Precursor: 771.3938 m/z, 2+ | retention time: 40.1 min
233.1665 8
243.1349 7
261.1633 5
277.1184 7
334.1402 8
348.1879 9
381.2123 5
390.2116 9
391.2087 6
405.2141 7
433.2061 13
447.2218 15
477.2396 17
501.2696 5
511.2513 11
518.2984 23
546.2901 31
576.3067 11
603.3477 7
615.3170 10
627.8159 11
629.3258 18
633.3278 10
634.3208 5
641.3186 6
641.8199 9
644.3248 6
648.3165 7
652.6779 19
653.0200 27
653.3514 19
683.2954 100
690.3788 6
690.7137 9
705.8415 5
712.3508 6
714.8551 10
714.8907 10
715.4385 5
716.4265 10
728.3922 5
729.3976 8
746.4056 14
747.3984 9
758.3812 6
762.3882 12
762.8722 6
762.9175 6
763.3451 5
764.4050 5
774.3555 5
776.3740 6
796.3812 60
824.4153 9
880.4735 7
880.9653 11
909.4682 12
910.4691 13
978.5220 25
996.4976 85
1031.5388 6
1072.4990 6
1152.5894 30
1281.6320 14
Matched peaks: 348.1879 [y(3) +SNK], 511.2513 [y(4) +Y], 683.2954 [y(6) +GD], 796.3812 [y(7) +I], 909.4682 [y(8) +L], 996.4976 [y(9) +S], 1152.5894 [y(11) +GV], 641.3186 [y(12)^2 +E], 714.8551 [y(13)^2 +F], 261.1633 [b(2) +LF], 447.2218 [b(4) +EG], 546.2901 [b(5) +V], 633.3278 [b(6) +S], 746.4056 [b(7) +L], 1031.5388 [b(10) +IGD], 1281.6320 [b(12) +YS], 705.8415 [y(13)-H2O^2], 615.3170 [b(6)-H2O], 728.3922 [b(7)-H2O], 233.1665 [a(2)], 518.2984 [a(5)], 762.3882 [precursor-H2O^2], 762.8722 [precursor-NH3^2], 277.1184 [FE internal], 334.1402 [FEG internal], 433.2061 [FEGV internal], 910.4691 [y(8)+i]
Potential peptides:
* LFEGVSLIGDYSNK 99%
PTMs: none | Elemental formula: C70H108N16O23 | Monoisotopic mass: 1540.7773 Da | Mass error: -2.8 ppm | Intensity explained: 60% | Precursor neutral mass: 1540.773 Da

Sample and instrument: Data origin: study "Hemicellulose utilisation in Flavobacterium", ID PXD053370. The biological material was derived from Flavobacterium sp. F52. Recorded for this sample: material: whole cells; medium: minimal A medium with glucose. Proteolytic enzyme: trypsin. Which instrument? Orbitrap Fusion.